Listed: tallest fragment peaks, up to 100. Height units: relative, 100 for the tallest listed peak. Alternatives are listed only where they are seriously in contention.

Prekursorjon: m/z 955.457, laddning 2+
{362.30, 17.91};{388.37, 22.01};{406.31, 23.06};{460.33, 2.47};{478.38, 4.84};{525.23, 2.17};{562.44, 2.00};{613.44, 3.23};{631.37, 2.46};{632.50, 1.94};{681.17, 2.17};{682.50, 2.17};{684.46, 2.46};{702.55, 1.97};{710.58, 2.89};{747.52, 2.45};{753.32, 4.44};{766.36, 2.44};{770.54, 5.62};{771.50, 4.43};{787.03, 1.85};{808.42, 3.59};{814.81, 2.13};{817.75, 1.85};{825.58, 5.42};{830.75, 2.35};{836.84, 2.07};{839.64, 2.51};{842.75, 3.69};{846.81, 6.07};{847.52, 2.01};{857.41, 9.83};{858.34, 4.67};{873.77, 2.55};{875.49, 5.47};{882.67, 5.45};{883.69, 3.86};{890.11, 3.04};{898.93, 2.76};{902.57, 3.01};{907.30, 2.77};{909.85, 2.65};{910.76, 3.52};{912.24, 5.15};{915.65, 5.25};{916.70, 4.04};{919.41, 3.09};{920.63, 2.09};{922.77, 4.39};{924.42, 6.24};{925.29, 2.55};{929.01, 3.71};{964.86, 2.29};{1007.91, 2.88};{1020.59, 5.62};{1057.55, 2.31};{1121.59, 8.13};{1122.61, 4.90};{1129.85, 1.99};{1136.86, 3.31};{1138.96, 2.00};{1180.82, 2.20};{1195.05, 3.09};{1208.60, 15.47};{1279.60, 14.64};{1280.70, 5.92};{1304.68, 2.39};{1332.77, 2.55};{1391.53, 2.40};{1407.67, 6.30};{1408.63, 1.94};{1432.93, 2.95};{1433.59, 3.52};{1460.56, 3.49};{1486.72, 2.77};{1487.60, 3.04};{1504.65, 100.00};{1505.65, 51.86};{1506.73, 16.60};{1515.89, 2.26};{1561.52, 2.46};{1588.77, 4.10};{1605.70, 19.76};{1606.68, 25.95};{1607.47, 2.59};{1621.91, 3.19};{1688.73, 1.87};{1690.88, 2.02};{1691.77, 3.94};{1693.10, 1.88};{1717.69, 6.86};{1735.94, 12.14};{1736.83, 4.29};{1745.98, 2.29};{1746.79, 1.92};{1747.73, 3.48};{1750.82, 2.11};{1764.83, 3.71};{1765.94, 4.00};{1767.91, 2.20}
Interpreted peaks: 478.38 = y4 | 770.54 = y6 | 857.41 = y7 | 1020.59 = y8 | 1121.59 = y9 | 1208.60 = y10 | 1279.60 = y11 | 1407.67 = y12 | 1504.65 = y13 | 406.31 = b1 | 702.55 = b4 | 1735.94 = b13 | 460.33 = y4-H2O | 1486.72 = y13-H2O | 613.44 = b3-H2O | 684.46 = b4-H2O | 1515.89 = b11-H2O | 858.34 = y7 iso1 | 1280.70 = y11 iso1 | 1408.63 = y12 iso1 | 1505.65 = y13 iso1 | 1736.83 = b13 iso1
Candidate: (itraq8)-TPQASTYSYETSDR
Estimated probability: 0.99
Modified residues: an iTRAQ 8-plex tag on the N-terminus | Molecular formula: C74[13C]7H124N21[15N]O31 | Cleavages seen: 10 of 13 | Source protein: Microtubule-associated protein 1B (Map1b, P15205) | Residues: 2044-2057 | Observed mass: 1908.899 Da

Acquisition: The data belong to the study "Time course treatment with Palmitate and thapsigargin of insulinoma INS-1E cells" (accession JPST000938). Derived from Rattus rattus. Experimental condition: material: INS-1E insulinoma cells; strain: INS-1E. The protease here was trypsin. Instrument used: LTQ Orbitrap Velos. Fragmentation used: CID. Fragment masses are of low resolution, good to about 0.5 m/z.